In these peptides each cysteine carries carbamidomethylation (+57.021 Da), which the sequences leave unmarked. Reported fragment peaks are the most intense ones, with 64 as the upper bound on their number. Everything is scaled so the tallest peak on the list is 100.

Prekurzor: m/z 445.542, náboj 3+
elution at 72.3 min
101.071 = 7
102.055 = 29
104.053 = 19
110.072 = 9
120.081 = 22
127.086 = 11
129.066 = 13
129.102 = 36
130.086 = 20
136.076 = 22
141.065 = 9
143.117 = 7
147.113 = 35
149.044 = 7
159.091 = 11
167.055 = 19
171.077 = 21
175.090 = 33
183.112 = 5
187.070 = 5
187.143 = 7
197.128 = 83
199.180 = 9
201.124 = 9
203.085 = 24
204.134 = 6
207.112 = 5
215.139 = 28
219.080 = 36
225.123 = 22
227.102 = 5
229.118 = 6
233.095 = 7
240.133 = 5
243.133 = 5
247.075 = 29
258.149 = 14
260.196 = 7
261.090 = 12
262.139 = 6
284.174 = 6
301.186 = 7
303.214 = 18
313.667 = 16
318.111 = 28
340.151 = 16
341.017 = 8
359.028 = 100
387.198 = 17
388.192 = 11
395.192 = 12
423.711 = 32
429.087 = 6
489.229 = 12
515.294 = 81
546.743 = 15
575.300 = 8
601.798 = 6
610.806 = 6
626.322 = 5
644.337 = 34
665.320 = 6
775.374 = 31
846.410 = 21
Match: ELDMAMEPDRK
Est. probability: 99%
Modifications: none; Chemical formula: C54H91N15O20S2; Theoretical neutral mass: 1333.6006 Da; Intensity explained: 45%; Source protein: Catenin beta-1 (CTNNB1, P35222); Protein's organism: Homo sapiens; Neutral mass: 1333.604 Da; Order not shown by the fragments: E1-L2, P8-D9
Peaks accounted for:
  102.055 a1
  104.053 Imm-M
  129.102 y1-H2O
  130.086 y1-NH3
  147.113 y1
  215.139 a2
  225.123 b2-H2O
  243.133 b2
  258.149 y4^2
  303.214 y2
  313.667 y5-H2O^2
  318.111 DMA internal
  340.151 b3-H2O
  388.192 y6^2
  423.711 y7^2
  489.229 y8^2
  515.294 y4
  546.743 y9^2
  626.322 y5-H2O
  644.337 y5
  775.374 y6
  846.410 y7

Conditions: Sample organism: Homo sapiens. The sample: material: colorectal tissue, microdissected cells (FFPE); clinical group: adenoma. Fragmentation mode: HCD.